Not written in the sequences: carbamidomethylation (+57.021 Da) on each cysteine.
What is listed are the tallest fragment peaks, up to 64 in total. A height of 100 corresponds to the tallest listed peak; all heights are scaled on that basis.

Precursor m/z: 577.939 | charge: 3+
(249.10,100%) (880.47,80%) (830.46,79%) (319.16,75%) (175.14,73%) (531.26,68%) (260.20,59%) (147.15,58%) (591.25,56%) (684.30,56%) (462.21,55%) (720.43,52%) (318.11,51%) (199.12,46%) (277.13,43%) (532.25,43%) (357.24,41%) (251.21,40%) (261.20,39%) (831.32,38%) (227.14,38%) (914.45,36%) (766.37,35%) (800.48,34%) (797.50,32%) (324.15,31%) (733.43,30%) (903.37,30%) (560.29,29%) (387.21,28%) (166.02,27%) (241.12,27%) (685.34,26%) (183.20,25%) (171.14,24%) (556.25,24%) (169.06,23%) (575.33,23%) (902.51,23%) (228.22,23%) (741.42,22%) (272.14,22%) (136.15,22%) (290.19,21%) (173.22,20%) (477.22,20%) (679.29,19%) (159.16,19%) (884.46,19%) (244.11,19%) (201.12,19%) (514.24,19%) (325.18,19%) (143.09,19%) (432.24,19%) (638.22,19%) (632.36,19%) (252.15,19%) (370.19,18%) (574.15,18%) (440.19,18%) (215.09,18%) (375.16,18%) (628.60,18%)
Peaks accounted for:
ion	m/z
y1 +R	175.14
y2 +D	290.19
y5 +PSG	531.26
y6 +T	632.36
y7 +T	733.43
y8 +P	830.46
y12++	628.60
y14++ +PE	741.42
b2 +IH	251.21
b4 +PE	477.22
b8	902.51
y2-H2O	272.14
y5-NH3	514.24
b5-H2O	556.25
b8-H2O or y9-NH3	884.46
Suggested sequence: IHPEPPCAPTTPSGDR
How sure: near certain, 99%
Molecular formula: C73H114N22O25S
Bonds covered: 8 of 15
Precursor neutral mass: 1730.795 Da

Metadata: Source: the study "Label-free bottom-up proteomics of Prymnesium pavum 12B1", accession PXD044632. The sample comes from Prymnesium parvum. Conditions of this sample: strain: 12B1; material: lyophilized cell pellet; extract: tryptic peptides (urea/SDS lysate). Protein cleavage by trypsin. The peptide ions were fragmented by HCD; the mass spectrometer was Orbitrap Fusion. Low-resolution MS/MS; allow 0.5 m/z on fragment masses.